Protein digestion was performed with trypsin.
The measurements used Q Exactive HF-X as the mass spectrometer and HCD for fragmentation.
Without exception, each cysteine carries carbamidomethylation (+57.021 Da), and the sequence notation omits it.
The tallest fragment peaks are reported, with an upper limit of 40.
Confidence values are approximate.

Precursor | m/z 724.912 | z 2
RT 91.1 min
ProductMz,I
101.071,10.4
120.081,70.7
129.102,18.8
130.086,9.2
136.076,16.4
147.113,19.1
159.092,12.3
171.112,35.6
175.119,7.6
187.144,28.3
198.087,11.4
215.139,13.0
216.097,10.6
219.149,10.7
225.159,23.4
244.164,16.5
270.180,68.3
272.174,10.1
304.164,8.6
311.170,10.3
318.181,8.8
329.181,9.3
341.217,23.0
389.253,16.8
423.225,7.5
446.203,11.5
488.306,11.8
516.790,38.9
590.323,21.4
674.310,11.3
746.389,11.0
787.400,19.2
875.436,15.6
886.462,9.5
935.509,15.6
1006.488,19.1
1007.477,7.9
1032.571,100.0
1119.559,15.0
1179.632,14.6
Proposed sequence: IGVFPSNFVELVK [0.99]
Calculated monoisotopic mass: 1447.8075 Da
Fragment matches:
147.113: y1
488.306: y4
935.509: y8
1032.571: y9
516.790: y9^2
1179.632: y10
590.323: y10^2
171.112: b2
270.180: b3
129.102: y1-H2O
130.086: y1-NH3
304.164: internal-GVF
446.203: internal-FPSN
674.310: internal-PSNFVE
120.081: Imm-F